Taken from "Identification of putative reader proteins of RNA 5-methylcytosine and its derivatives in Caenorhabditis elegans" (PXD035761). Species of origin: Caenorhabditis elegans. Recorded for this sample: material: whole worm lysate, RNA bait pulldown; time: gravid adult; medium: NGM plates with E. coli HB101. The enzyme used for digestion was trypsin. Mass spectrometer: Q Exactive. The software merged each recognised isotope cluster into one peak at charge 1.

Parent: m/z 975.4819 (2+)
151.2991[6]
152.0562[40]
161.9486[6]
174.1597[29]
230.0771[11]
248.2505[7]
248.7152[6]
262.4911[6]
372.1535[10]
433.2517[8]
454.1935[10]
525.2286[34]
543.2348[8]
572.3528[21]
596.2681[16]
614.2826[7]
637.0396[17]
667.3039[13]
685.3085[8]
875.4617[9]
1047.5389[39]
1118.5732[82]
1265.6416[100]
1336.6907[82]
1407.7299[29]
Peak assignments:
572.3528,y5
875.4617,y8 +STD
1047.5389,y10 +AT
1118.5732,y11 +A
1265.6416,y12 +F
1336.6907,y13 +A
1407.7299,y14 +A
543.2348,b6
614.2826,b7 +A
685.3085,b8 +A
454.1935,b5-H2O
525.2286,b6-H2O
596.2681,b7-H2O
667.3039,b8-H2O
230.0771,int. GGD
Peptide call: ELGGDAAAFAATSTDLQGVR
Confidence: very likely
Lower-ranked matches: n/a
Modified residues: none
Chemical formula: C82H132N24O31
Theoretical neutral mass: 1948.9490 Da
Bond coverage: 7 of 19
Protein match: Clustered mitochondria protein homolog (clu-1, P34466)
Protein positions: 437-456
Organism: Caenorhabditis elegans
Precursor neutral mass: 1948.949 Da
Residues whose order the peaks leave open: E1-A6, A11-T12, S13-D15, L16-R20